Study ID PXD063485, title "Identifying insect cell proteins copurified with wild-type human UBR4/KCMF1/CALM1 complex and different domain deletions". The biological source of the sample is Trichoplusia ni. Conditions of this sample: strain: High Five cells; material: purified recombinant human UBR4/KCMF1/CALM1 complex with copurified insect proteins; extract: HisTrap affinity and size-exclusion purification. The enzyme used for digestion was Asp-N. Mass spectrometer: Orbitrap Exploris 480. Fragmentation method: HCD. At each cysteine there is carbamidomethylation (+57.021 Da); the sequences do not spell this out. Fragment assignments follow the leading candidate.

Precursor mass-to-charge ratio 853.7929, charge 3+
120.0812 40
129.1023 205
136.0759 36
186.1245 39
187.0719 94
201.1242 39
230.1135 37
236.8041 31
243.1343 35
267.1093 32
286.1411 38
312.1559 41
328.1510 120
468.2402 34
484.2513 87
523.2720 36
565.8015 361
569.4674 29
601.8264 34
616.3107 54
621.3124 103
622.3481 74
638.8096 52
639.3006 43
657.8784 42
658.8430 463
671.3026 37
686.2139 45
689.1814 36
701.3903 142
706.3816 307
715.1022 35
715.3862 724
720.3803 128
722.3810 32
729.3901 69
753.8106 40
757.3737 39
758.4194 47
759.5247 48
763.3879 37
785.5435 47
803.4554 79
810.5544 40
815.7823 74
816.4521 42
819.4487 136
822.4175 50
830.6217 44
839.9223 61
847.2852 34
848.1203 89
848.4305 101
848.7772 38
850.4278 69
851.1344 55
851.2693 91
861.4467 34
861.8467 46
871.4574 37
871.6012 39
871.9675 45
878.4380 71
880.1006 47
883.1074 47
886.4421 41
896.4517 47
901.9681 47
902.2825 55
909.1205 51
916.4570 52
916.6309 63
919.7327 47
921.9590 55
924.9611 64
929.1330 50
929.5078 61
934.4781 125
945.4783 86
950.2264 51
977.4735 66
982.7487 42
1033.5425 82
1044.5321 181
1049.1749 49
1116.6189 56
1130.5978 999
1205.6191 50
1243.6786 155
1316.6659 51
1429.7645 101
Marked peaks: 328.1510 [y3 +PPD]; 484.2513 [y4 +R]; 621.3124 [y5 +H]; 720.3803 [y6 +V]; 819.4487 [y7 +V]; 934.4781 [y8 +D]; 1033.5425 [y9 +V]; 1130.5978 [y10 +P]; 565.8015 [y10²⁺]; 1243.6786 [y11 +L]; 622.3481 [y11²⁺]; 758.4194 [y14²⁺ +SGK]; 616.3107 [b5]; 729.3901 [b6 +L]; 929.5078 [b8 +TV]; 1044.5321 [b9 +D]; 658.8430 [b12²⁺ +SGK]; 1429.7645 [b13 +L]; 715.3862 [b13²⁺]; 1116.6189 [b20²⁺]; 916.4570 [y8-H2O]; 706.3816 [b13-H2O²⁺]; 701.3903 [a6]; 848.1203 [p-NH3³⁺]; 186.1245 [internal GK]; 201.1242 [internal TV]; 312.1559 [internal PVD]
Possible identities:
1. DRSEKLTVDSGKLPVDVVHRPPD (firm, 99%)
Modifications: none
Intensity explained: 60%
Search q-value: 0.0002
Protein match: Uncharacterized protein LOC113496134 (LOC113496134, A0A7E5VRY9)
Taxon: Trichoplusia ni
Observed mass: 2558.357 Da